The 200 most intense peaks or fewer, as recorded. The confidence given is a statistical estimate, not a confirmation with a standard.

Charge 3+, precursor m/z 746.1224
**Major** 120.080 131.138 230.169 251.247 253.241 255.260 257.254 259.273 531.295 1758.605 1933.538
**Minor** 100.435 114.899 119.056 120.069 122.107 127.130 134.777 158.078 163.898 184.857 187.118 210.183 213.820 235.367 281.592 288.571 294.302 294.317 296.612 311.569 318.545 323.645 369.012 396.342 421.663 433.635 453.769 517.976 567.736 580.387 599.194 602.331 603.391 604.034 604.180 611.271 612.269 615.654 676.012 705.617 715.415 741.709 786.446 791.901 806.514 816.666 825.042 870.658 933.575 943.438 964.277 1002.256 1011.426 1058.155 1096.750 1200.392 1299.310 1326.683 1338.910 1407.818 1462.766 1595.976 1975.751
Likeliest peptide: [TMT6plex]-SVDALATFIK[TMT6plex]DQIK[TMT6plex] [very likely]
Calculated mass: 2235.3447 Da
Error: +0.3 ppm
Matched intensity: 17%
Cleavages seen: 4 of 13
Protein: Endoplasmic reticulum resident protein 44 (MGAL_10B003642, A0A8B6H228)
Peak annotations: Imm-F (120.080); reporter (127.130); reporter (131.138); tag ion (230.169); b3 (531.295); b4 (602.331); b5 (715.415); b6 (786.446)

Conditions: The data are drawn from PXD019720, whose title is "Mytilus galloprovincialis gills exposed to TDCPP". Sample organism: Mytilus galloprovincialis. Digestion: trypsin. Run on LTQ Orbitrap Elite.